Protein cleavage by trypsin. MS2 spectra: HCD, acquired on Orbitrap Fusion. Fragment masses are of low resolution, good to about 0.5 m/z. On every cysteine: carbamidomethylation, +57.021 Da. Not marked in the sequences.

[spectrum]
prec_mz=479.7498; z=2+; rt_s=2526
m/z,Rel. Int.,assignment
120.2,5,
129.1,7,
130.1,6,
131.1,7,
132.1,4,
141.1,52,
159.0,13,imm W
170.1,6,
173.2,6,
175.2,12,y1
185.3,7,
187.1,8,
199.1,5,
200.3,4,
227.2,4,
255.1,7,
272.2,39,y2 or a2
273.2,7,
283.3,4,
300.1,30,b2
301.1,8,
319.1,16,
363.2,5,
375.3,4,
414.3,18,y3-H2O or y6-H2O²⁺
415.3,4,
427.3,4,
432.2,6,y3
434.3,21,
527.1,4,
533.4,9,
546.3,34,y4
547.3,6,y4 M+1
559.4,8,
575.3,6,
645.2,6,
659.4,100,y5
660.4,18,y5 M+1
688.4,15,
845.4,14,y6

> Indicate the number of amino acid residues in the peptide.
Residues: 7.

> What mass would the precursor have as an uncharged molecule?
The calculation (m/z − 1.00728) × 2 returns 957.485 Da.

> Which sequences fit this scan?
IWINCPR (0.99)

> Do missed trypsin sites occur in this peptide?
Zero.

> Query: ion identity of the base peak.
The peak at m/z 659.4 belongs to y5, i.e. the last 5 residues (INCPR), charge 1+.

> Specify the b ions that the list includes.
b2.

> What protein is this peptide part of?
Putative pyridoxamine 5'-phosphate oxidase, putative flavin-nucleotide-binding protein (TK0001_0051, A0A2N9AH12), residues 147 to 153; the same sequence is also encoded elsewhere (other genes: 2).